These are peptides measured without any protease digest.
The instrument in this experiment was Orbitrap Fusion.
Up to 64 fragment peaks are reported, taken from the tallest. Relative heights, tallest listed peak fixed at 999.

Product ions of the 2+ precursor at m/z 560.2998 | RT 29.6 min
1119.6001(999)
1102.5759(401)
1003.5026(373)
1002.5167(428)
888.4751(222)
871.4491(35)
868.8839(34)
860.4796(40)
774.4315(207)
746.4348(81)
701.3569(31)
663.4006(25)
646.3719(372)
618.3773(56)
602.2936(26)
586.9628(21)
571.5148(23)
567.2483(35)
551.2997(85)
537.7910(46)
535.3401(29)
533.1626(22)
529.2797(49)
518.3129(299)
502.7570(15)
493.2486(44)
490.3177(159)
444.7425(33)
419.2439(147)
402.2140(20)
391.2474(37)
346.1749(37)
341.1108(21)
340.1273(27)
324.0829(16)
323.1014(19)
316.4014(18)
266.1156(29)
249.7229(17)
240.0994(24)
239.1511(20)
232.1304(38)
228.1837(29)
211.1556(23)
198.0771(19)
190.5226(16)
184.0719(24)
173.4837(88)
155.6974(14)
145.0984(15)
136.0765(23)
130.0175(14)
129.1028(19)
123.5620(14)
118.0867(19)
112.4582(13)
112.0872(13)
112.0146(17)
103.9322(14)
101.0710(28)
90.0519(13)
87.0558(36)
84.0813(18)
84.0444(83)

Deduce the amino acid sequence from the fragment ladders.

Taking the precursor at m/z 560.2998 with its charge of 2+, we get a neutral mass of 1118.585 Da.

y ladder from the C-terminus, baseline water + proton = 19.018:
y1 118.0867: +99.0689 = V
y2 232.1304: +114.0437 = N
y3 346.1749: +114.0445 = N
y5 602.2936: +256.1187 = maybe Q + Q
y6 701.3569: +99.0633 = V
The whole peptide (MH+) lies 418.24 above the last y ion, matching a gap that this step does not resolve

With a proton (1.007) as the starting point, the b ladder from the N-terminus reads:
b 419.2439: +418.2366 = a gap that this step does not resolve
b 518.3129: +99.0690 = V
b 646.3719: +128.0590 = Q
b 774.4315: +128.0596 = Q
b 888.4751: +114.0436 = N
b 1002.5167: +114.0416 = N
MH+ - H2O - last b ion: 99.07 = V

What the steps support is [418.2366 Da]VQQNNV; they leave the rest open.

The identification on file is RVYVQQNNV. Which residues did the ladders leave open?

The gap of 418.2366 is RVY, calculated 418.233.
Peptide mass: 1118.583 Da (calculated).

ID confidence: confident
Annotated peaks: precursor = 1119.6001 | b8 = 1002.5167 | b5 = 646.3719 | b4 = 518.3129 | b7 = 888.4751 | b6 = 774.4315 | a4 = 490.3177 | b3 = 419.2439 | precursor-H2O^2 = 551.2997 | immonium Q-NH3 = 84.0444 | a6 = 746.4348 | a5 = 618.3773 | b8-NH3^2 = 493.2486 | a7 = 860.4796 | y2 = 232.1304 | y3 = 346.1749 | a3 = 391.2474 | immonium N = 87.0558 | b7-NH3 = 871.4491 | b7^2 = 444.7425 | y6 = 701.3569 | a2 = 228.1837 | immonium Q = 101.0710 | y5 = 602.2936 | immonium Y = 136.0765 | b2-NH3 = 239.1511 | b3-NH3 = 402.2140 | y1 = 118.0867 | immonium R-NH3 = 112.0872